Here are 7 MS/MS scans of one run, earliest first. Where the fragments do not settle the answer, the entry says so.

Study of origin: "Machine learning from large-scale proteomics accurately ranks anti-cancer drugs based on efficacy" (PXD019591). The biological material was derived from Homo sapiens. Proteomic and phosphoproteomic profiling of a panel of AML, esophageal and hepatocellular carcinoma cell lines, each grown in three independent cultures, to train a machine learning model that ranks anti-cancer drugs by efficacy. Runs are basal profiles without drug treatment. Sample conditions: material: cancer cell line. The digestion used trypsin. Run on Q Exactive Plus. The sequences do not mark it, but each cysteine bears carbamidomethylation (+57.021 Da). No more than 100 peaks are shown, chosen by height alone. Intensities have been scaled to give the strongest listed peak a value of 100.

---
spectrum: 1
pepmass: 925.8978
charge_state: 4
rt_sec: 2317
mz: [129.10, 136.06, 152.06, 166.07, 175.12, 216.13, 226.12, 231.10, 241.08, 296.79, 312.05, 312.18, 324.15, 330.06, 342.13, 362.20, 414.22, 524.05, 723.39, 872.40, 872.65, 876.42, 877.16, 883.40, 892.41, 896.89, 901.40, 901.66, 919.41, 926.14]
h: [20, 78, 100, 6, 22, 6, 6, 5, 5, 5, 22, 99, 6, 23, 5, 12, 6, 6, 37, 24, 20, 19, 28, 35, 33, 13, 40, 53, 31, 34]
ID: KSS(ph)FNVSDVARPEAAGS(ph)PPEEGGCTEGTPAKDHR [speculative, 20%]; or KSSFNVS(ph)DVARPEAAGS(ph)PPEEGGCTEGTPAKDHR [speculative, 20%]; or KS(ph)SFNVSDVARPEAAGS(ph)PPEEGGCTEGTPAKDHR [speculative, 5%]
Fragment matches (first sequence): 175.12 [y_1], 312.18 [y_2], 723.39 [y_6], 362.20 [y_6^2], 919.41 [y_17^2], 216.13 [b_2], 883.40 [b_17-H3PO4^2], 901.40 [precursor-H3PO4^4], 324.15 [PPE internal], 901.66 [precursor-H3PO4^4 13C]

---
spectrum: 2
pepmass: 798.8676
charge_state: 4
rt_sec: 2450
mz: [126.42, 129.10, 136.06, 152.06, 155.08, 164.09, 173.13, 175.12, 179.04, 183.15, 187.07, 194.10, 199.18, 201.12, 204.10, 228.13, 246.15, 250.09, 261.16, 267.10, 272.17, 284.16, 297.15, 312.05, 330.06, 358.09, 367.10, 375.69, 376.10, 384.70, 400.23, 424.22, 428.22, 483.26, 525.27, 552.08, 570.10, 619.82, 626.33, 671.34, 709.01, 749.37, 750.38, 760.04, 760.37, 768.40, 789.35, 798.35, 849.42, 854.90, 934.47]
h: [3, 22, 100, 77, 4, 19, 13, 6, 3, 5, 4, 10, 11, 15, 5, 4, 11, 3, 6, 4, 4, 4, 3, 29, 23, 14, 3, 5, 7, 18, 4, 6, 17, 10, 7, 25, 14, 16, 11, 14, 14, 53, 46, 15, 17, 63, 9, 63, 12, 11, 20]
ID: ISLTSLHSASSNTSLSGHRGS(ph)PS(ph)PPQAEAR [speculative, 30%]; or ISLTSLHSASSNTSLS(ph)GHRGSPS(ph)PPQAEAR [speculative, 10%]
Fragment matches (first sequence): 175.12 [y_1], 246.15 [y_2], 671.34 [y_6], 768.40 [y_7], 384.70 [y_7^2], 201.12 [b_2], 428.22 [y_4-H2O], 375.69 [y_7-H2O^2], 934.47 [y_9-H3PO4], 854.90 [y_16-H3PO4^2], 173.13 [a_2], 297.15 [PQA internal]

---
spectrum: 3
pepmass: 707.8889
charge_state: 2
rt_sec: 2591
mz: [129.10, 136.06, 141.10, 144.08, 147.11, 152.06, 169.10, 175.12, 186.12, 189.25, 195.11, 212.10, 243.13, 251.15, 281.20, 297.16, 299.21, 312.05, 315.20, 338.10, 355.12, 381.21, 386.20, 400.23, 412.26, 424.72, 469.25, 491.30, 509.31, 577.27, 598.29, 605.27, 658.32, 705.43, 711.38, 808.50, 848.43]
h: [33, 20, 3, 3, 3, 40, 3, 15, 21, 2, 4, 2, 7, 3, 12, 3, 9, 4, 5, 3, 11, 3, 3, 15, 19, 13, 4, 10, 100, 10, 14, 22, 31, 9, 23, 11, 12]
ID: GKLEAIIT(ph)PPPAK [firm, 99%]
Calculated monoisotopic mass: 1413.7633 Da
Protein: Core histone macro-H2A.1 (MACROH2A1, O75367)
Fragment matches: 147.11 [y_1], 315.20 [y_3], 412.26 [y_4], 509.31 [y_5], 186.12 [b_2], 299.21 [b_3], 129.10 [y_1-H2O], 705.43 [y_7-H3PO4], 169.10 [b_2-NH3], 281.20 [b_3-H2O], 808.50 [b_8-H3PO4]

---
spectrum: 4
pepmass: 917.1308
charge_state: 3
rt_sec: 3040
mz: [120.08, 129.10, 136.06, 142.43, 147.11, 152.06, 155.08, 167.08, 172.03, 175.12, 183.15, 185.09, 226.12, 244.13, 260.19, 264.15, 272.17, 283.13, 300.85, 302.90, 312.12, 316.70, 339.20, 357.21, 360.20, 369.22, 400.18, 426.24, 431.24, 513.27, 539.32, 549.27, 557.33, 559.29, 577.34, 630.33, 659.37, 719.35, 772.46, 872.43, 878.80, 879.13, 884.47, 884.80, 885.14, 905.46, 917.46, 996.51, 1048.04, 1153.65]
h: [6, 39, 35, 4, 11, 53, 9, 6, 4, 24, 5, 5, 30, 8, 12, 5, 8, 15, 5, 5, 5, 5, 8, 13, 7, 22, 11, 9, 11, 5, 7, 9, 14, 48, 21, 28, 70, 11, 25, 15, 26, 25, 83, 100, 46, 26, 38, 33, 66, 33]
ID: KDLSLGLDDSRTNT(ph)PQGVLPSSQLK [fair, 65%]; or KDLSLGLDDS(ph)RTNTPQGVLPSSQLK [speculative, 10%]; or KDLSLGLDDSRT(ph)NTPQGVLPSSQLK [speculative, 10%]
Protein: Cyclin-dependent kinase 13 (CDK13, Q14004)
Fragment matches (first sequence): 147.11 [y_1], 260.19 [y_2], 659.37 [y_6], 772.46 [y_7], 1153.65 [y_11], 577.34 [y_11^2], 244.13 [b_2], 357.21 [b_3], 557.33 [b_5], 129.10 [y_1-H2O], 905.46 [y_17-H3PO4^2], 1048.04 [y_20-H3PO4^2], 226.12 [b_2-H2O], 339.20 [b_3-H2O], 426.24 [b_4-H2O], 539.32 [b_5-H2O], 884.47 [precursor-H3PO4^3], 167.08 [PS-H2O internal], 185.09 [PS internal], 400.18 [PSSQ internal], 513.27 [PSSQL internal], 884.80 [precursor-H3PO4^3 13C], 885.14 [precursor-H3PO4^3 13C2]

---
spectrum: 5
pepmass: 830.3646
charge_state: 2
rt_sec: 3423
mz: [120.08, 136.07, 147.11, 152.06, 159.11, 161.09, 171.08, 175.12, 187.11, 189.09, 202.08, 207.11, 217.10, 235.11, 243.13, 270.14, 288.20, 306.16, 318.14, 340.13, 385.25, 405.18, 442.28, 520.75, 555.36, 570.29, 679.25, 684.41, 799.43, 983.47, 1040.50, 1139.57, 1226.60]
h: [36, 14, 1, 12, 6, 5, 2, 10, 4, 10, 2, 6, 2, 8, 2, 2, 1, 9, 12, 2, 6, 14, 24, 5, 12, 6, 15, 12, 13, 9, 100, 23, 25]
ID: TSFSVGS(ph)DDELGPIR [firm, 99%]
Calculated monoisotopic mass: 1658.7189 Da
Protein: Rho GTPase-activating protein 35 (ARHGAP35, Q9NRY4)
Fragment matches: 175.12 [y_1], 288.20 [y_2], 385.25 [y_3], 442.28 [y_4], 555.36 [y_5], 684.41 [y_6], 799.43 [y_7], 189.09 [b_2], 983.47 [y_9-H3PO4], 1040.50 [y_10-H3PO4], 520.75 [y_10-H3PO4^2], 1139.57 [y_11-H3PO4], 570.29 [y_11-H3PO4^2], 1226.60 [y_12-H3PO4], 171.08 [b_2-H2O], 318.14 [b_3-H2O], 405.18 [b_4-H2O], 161.09 [a_2], 159.11 [SV-CO internal], 187.11 [SV internal], 207.11 [SF-CO internal], 217.10 [SF-H2O internal], 235.11 [SF internal], 243.13 [EL internal], 120.08 [immonium F]

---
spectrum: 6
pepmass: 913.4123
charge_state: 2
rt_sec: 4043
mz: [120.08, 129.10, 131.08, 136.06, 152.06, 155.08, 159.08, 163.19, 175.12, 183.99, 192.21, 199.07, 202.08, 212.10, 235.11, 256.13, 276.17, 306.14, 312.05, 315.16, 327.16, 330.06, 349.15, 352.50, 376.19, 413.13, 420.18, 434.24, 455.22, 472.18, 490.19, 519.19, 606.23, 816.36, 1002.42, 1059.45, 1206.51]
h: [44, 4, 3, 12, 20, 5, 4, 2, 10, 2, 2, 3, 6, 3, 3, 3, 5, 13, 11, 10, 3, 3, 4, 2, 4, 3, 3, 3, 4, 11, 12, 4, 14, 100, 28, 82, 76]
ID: SAFSNLFGGEPLSY(ph)TR [firm, 99%]
Calculated monoisotopic mass: 1824.8084 Da
Protein: Transferrin receptor protein 1 (TFRC, P02786)
Fragment matches: 175.12 [y_1], 276.17 [y_2], 519.19 [y_3], 606.23 [y_4], 816.36 [y_6], 1002.42 [y_8], 1059.45 [y_9], 1206.51 [y_10], 159.08 [b_2], 306.14 [b_3], 490.19 [b_5-NH3], 131.08 [a_2], 202.08 [SN internal], 235.11 [FS internal], 315.16 [SNL internal], 349.15 [FSN internal], 120.08 [immonium F]

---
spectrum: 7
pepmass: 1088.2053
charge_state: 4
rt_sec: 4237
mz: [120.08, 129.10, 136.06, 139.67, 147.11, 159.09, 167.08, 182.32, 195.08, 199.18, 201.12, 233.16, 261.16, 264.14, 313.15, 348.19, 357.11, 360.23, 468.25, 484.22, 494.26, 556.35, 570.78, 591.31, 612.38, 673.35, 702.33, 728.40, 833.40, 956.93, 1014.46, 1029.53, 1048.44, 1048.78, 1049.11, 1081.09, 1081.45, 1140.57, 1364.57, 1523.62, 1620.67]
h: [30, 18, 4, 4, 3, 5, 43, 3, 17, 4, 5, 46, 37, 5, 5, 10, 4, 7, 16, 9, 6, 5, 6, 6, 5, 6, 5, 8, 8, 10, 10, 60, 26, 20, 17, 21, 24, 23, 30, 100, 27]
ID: FIVTLDGVPS(ph)PPGYMS(ph)DQEEDMCFEGMKPVNQTAASNK [tentative, 45%]; or FIVTLDGVPS(ph)PPGY(ph)MSDQEEDMCFEGMKPVNQTAASNK [speculative, 15%]; or FIVT(ph)LDGVPS(ph)PPGYMSDQEEDMCFEGMKPVNQTAASNK [speculative, 15%]; or FIVT(ph)LDGVPSPPGYMS(ph)DQEEDMCFEGMKPVNQTAASNK [speculative, 5%]
Protein: Zinc finger CCCH domain-containing protein 14 (ZC3H14, Q6PJT7)
Fragment matches (first sequence): 147.11 [y_1], 348.19 [y_3], 591.31 [y_6], 833.40 [y_8], 1029.53 [y_10], 673.35 [y_13^2], 956.93 [y_17^2], 1014.46 [y_18^2], 1081.09 [y_28^3], 261.16 [b_2], 360.23 [b_3], 129.10 [y_1-H2O], 702.33 [y_7-NH3], 1523.62 [y_27-H3PO4^2], 556.35 [b_5-H2O], 728.40 [b_7-H2O], 233.16 [a_2], 201.12 [VT internal], 120.08 [immonium F]